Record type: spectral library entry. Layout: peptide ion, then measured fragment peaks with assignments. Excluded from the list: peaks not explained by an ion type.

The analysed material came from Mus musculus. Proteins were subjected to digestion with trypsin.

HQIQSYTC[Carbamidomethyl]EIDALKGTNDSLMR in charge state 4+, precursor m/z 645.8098
(102.055,127) imm(E), (110.071,259) imm(H), (133.043,203) imm(C(cam)), (136.076,870) imm(Y), (175.119,179) y(1), (215.139,143) int EI-CO, (242.186,82) int LK, (243.133,79) int EI, (262.086,148) int TC[Carbamidomethyl], (266.124,302) b(2)
(288.648,88) b(5)-H2O²⁺, (290.080,204) int C[Carbamidomethyl]E, (300.155,184) int IDA, (361.198,100) b(3)-H2O, (379.209,165) b(3), (391.125,76) int TC[Carbamidomethyl]E, (420.703,88) b(7)-H2O²⁺, (429.708,168) b(7)²⁺, (506.275,254) y(4), (507.268,250) b(4)
(511.257,314) y(9)²⁺, (567.799,98) y(10)²⁺, (576.288,322) b(5)-H2O, (594.299,386) b(5), (603.318,276) y(11)²⁺, (621.302,78) y(5), (660.831,569) y(12)²⁺, (717.375,413) y(13)²⁺, (735.344,114) y(6), (739.351,160) b(6)-H2O
(757.362,225) b(6), (772.888,104) y(14)-H2O²⁺, (781.895,261) y(14)²⁺, (836.385,102) y(7), (840.400,183) b(7)-H2O, (858.409,125) b(7), (861.910,301) y(15)²⁺, (893.413,999) y(8), (912.433,220) y(16)²⁺, (1021.508,441) y(9)
(1134.594,120) y(10), (1147.483,145) b(9), (1320.661,99) y(12)
Posterior probability: 99%

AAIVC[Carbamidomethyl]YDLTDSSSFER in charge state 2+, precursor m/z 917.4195
(115.087,73) a(2), (120.081,71) imm(F), (133.043,73) imm(C(cam)), (136.076,152) imm(Y), (143.081,114) b(2), (175.119,316) y(1), (185.165,100) int IV-CO, (201.124,68) int DL-CO, (213.161,51) int IV, (229.117,46) int DL
(256.165,999) b(3), (260.106,220) int VC[Carbamidomethyl], (327.240,122) a(4), (355.236,140) b(4), (439.128,249) int C[Carbamidomethyl]YD, (625.292,94) y(5), (712.325,526) y(6), (793.349,66) b(7), (827.353,283) y(7), (908.420,69) parent-H2O²⁺
(928.398,507) y(8), (1041.483,405) y(9), (1156.509,585) y(10), (1319.572,632) y(11), (1462.589,83) y(12)-NH3, (1479.608,617) y(12), (1578.658,216) y(13)
Posterior probability: 99%

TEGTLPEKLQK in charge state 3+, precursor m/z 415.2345
(101.071,123) imm(Q), (102.055,167) imm(E), (129.102,677) y(1)-H2O, (130.086,213) y(1)-NH3, (147.113,352) y(1), (203.102,855) a(2), (231.098,293) b(2), (258.144,131) y(2)-NH3, (270.108,129) b(3)-H2O, (275.171,79) y(2)
(288.118,132) b(3), (355.198,224) int PEK, (371.726,599) y(6)²⁺, (428.269,89) y(7)²⁺, (468.281,209) int LPEK, (507.302,91) y(9)²⁺, (516.350,157) y(4), (596.343,108) int PEKLQ, (645.394,99) y(5), (724.435,70) y(6)-H2O
(742.445,999) y(6), (855.532,69) y(7)
Posterior probability: 99%

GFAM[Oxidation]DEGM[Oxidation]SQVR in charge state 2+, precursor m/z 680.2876
(101.071,86) imm(Q), (120.081,371) imm(F), (175.119,622) y(1), (177.102,764) a(2), (205.097,711) b(2), (216.096,77) int SQ, (219.079,256) int AM[Oxidation], (263.070,151) int M[Oxidation]D, (274.187,151) y(2), (276.134,650) b(3)
(334.105,166) int AM[Oxidation]D, (402.248,125) y(3), (423.169,81) b(4), (489.278,329) y(4), (510.721,138) y(9)-CH4SO²⁺, (542.725,197) y(9)²⁺, (546.242,324) y(10)-CH4SO²⁺, (578.237,104) y(10)²⁺, (603.239,79) b(6)-CH4SO, (629.335,456) y(6)-CH4SO
(636.310,106) y(5), (693.334,801) y(6), (758.377,256) y(7)-CH4SO, (822.375,420) y(7), (873.404,656) y(8)-CH4SO, (919.394,75) y(8)-H2O, (937.402,999) y(8), (1020.437,246) y(9)-CH4SO, (1084.437,241) y(9), (1091.480,226) y(10)-CH4SO
(1155.466,87) y(10)
Posterior probability: 99%

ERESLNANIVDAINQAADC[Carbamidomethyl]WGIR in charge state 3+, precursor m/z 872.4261
(101.071,90) imm(Q), (175.119,393) y(1), (186.087,109) int NA, (200.139,109) int LN-CO, (215.102,104) int VD, (228.134,173) int LN, (243.109,186) int NQ, (286.141,121) int VDA, (288.203,86) y(2), (328.188,123) int IVD
(345.225,332) y(3), (346.175,84) y(5)²⁺, (449.208,91) b(8)-NH3²⁺, (457.719,254) b(8)²⁺, (505.256,94) b(9)-H2O²⁺, (514.262,467) b(9)²⁺, (529.745,110) y(9)-H2O²⁺, (531.303,215) y(4), (612.797,86) b(11)-NH3²⁺, (615.312,153) b(5)
(621.309,229) b(11)²⁺, (648.318,93) b(12)-NH3²⁺, (656.829,94) b(12)²⁺, (657.333,97) b(12)²⁺+i, (691.334,557) y(5), (729.354,195) b(6), (800.387,307) b(7), (806.359,468) y(6), (834.417,87) b(15)²⁺, (877.397,999) y(7)
(896.423,85) b(8)-H2O, (914.432,865) b(8), (948.434,959) y(8), (999.522,193) a(9), (1027.514,487) b(9), (1058.480,75) y(9)-H2O, (1059.474,130) y(9)-NH3, (1076.494,391) y(9), (1126.578,229) b(10), (1173.510,209) y(10)-NH3
(1190.535,969) y(10), (1241.612,394) b(11), (1294.641,75) b(12)-H2O, (1303.613,154) y(11), (1312.651,553) b(12), (1374.659,80) y(12), (1397.733,78) a(13), (1425.727,206) b(13), (1472.658,78) y(13)-NH3, (1489.693,242) y(13)
(1588.756,79) y(14)
Posterior probability: 99%